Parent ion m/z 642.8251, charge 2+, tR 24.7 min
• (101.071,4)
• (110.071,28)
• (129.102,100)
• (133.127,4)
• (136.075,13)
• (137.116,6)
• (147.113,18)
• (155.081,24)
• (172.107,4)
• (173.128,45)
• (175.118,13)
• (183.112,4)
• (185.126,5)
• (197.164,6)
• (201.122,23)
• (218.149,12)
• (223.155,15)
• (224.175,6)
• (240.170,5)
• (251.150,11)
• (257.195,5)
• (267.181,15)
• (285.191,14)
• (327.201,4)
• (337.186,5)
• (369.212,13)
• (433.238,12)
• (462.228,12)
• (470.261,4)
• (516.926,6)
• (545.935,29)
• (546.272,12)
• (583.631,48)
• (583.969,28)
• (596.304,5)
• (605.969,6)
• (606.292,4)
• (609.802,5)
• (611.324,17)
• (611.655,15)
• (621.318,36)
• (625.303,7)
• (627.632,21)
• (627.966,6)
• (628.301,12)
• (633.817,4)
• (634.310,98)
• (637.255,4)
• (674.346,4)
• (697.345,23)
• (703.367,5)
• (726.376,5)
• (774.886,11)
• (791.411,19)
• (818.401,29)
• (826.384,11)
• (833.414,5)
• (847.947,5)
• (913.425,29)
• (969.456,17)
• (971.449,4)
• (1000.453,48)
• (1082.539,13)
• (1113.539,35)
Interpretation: [Carbamyl]-KLSSETYSQAK
Certainty: very strong, 99%
Elemental formula: C54H89N15O21; Calculated monoisotopic mass: 1283.6357 Da; Mass error: -0.1 ppm; Neutral mass: 1283.636 Da
Peak labels:
| m/z | ion |
|---|---|
| 101.07 | immonium Q |
| 129.10 | y1-H2O |
| 136.08 | immonium Y |
| 147.11 | y1 |
| 172.11 | b1 |
| 201.12 | y2-NH3 |
| 218.15 | y2 |
| 257.20 | a2 |
| 267.18 | b2-H2O |
| 285.19 | b2 |
| 433.24 | y4 |
| 596.30 | y5 |
| 633.82 | precursor-H2O++ |
| 634.31 | precursor-NH3++ |
| 697.35 | y6 |
| 826.38 | y7 |
| 913.43 | y8 |
| 1000.45 | y9 |
| 1113.54 | y10 |

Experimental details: Species sampled: Homo sapiens. Experimental condition: extract: whole proteome; method: triplex SILAC (light/medium/heavy), basic reversed-phase fractionation, Q Exactive; silac mix: light lenalidomide 1 uM, medium lenalidomide 10 uM, heavy DMSO; fraction: 11. The peptides come from proteins digested with trypsin. Ions fragmented via HCD.